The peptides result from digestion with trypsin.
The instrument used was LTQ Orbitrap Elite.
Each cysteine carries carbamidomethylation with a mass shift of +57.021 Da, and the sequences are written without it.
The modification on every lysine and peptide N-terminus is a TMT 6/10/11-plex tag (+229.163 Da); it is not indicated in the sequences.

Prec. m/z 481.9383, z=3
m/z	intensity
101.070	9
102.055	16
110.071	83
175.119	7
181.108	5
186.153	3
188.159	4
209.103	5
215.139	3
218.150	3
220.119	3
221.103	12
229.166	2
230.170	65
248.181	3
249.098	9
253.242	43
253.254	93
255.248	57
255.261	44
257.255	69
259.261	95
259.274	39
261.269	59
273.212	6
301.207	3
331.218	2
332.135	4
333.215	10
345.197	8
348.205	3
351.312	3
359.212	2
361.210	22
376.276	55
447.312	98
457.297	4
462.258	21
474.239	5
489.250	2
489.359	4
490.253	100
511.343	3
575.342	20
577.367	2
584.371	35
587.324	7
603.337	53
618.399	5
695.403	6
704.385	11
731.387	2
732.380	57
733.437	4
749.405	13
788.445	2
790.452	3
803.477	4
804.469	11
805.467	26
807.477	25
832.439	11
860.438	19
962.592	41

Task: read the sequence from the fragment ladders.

The 3+ precursor ion, m/z 481.9383, has neutral mass 1442.793 Da.

The y ions, taken from the C-terminus, build up from water plus a proton (19.018):
y1 376.276: +357.258 = K(+229.16)
y2 447.312: +71.036 = A
y3 584.371: +137.059 = H
Delta mass, final y ion to intact peptide (MH+): 859.43 = unidentified residues

Start at 1.007 (a proton) and follow the b series from the N-terminus:
b1 361.210: +360.203 = M with the terminal +229.16
b2 490.253: +129.043 = E
b3 603.337: +113.084 = L/I
b4 732.380: +129.043 = E
b5 860.438: +128.058 = Q
The last b ion falls 565.35 short of MH+ minus water, which corresponds to unidentified residues

The matched peptide is MEIEQHAK, calculated mass 1442.796 Da. The ladders do not distinguish L from I.

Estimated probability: 99%
Marked peaks:
- Q immonium, 101.07
- E immonium, 102.06
- H immonium, 110.07
- int. HA-CO, 181.11
- int. HA, 209.10
- whole tag, 230.17
- a(1), 333.22
- y(4)-NH3++, 348.21
- b(1), 361.21
- y(1), 376.28
- y(2), 447.31
- a(2), 462.26
- b(2), 490.25
- a(3), 575.34
- y(3), 584.37
- b(3), 603.34
- y(4)-NH3, 695.40
- a(4), 704.39
- b(4), 732.38
- a(5), 832.44
- b(5), 860.44